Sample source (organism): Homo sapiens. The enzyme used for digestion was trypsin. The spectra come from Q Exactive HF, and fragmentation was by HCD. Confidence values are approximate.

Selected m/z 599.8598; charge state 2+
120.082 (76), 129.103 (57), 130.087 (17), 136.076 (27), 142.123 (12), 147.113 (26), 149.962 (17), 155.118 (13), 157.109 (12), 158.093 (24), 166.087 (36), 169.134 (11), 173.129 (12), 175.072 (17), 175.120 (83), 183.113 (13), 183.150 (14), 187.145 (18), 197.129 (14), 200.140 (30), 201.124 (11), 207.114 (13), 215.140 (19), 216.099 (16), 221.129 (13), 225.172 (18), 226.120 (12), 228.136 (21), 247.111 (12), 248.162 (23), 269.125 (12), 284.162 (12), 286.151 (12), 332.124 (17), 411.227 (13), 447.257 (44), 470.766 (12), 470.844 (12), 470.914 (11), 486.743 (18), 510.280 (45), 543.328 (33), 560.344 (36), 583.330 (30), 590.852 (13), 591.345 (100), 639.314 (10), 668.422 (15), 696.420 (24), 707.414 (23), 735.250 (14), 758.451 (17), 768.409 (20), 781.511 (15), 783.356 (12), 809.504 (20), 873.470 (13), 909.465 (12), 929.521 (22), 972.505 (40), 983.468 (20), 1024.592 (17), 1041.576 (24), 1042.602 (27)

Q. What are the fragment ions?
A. 175.120 = y1+ +R | 929.521 = y8+ | 1042.602 = y9+ +L | 583.330 = b5+ | 696.420 = b6+ +I | 809.504 = b7+ +L | 1024.592 = b9+ +SQ | 157.109 = y1-H2O+ | 158.093 = y1-NH3+ | 286.151 = y2-NH3+ | 668.422 = a6+ | 781.511 = a7+ | 590.852 = precursor-H2O++ | 591.345 = precursor-NH3++

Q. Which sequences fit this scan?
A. RLNAQILSQR
Confidence in the match: 0.99